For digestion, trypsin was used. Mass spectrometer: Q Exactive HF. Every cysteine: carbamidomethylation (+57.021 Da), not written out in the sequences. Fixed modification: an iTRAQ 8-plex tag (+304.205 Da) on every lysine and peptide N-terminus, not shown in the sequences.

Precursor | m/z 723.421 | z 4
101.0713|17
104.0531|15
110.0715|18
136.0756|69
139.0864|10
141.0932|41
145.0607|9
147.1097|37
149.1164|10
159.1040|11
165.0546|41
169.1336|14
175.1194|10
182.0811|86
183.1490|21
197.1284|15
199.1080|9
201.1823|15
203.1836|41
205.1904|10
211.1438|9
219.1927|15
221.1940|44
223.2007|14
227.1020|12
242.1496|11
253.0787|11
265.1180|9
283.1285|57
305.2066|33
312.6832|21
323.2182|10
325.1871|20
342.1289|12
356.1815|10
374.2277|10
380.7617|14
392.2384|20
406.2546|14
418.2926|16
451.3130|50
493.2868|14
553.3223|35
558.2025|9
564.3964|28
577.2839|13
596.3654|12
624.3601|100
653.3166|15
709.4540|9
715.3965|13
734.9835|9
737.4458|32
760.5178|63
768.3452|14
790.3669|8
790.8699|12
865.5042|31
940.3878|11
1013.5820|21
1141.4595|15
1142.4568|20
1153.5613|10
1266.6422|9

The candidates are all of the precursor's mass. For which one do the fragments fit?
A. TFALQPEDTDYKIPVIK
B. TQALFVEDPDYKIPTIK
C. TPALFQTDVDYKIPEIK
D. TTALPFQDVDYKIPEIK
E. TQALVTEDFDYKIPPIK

A, i.e. TFALQPEDTDYKIPVIK. Matched b and y ions per candidate: 11 for A, 5 for B, 3 for C, 3 for D and 3 for E.

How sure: near certain
Labelled peaks: 624.3601 b_3, 136.0756 immonium Y, 760.5178 y_4, 451.3130 y_1, 553.3223 b_2, 737.4458 b_4, 865.5042 b_5, 564.3964 y_2, 1013.5820 y_12(2+), 101.0713 immonium Q, 380.7617 y_4(2+), 406.2546 b_1, 342.1289 int(PED), 596.3654 a_3, 734.9835 y_7(2+), 558.2025 int(PEDTD)